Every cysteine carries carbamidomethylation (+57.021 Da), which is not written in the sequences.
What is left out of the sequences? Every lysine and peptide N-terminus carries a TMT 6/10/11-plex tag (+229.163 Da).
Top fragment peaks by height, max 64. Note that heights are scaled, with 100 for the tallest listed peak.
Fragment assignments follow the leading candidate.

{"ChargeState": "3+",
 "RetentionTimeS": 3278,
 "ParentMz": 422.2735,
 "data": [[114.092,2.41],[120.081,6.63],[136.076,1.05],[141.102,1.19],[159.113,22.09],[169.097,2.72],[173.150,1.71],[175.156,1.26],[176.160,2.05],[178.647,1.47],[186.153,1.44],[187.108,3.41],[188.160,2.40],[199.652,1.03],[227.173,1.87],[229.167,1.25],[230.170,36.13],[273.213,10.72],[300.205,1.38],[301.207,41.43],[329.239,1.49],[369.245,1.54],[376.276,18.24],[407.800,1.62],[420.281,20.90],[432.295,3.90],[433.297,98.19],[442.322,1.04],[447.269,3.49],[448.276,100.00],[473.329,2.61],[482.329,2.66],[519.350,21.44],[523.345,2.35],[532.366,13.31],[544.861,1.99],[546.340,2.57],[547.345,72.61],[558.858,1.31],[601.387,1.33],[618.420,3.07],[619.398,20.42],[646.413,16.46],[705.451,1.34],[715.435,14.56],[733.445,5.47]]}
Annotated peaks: F immonium (120.081), int(VS-CO) (159.113), int(VS-H2O) (169.097), int(VS) (187.108), whole tag (230.170), a1 (273.213), b1 (301.207), y1 (376.276), a2 (420.281), y2 (433.297), b2 (448.276), a3 (519.350), y3 (532.366), b3 (547.345), y4-H2O (601.387), a4 (618.420), y4 (619.398), b4 (646.413), a5 (705.451), b5-H2O (715.435), b5 (733.445)
Interpretation: AFVVSVGK, probability 0.99
Mods: only the fixed ones
Formula: C54[13C]8H103N11[15N]2O14
Theoretical neutral mass: 1263.7957 Da
Error: +2.4 ppm
Protein match: Obscurin (Obscn, A2AAJ9)
Residues: 17-24
Organism: Mus musculus
Order not shown by the fragments: none

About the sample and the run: The sample is from Mus musculus. The sample: material: skeletal muscle. Digestion was done with trypsin. Analysis was carried out on Q Exactive HF.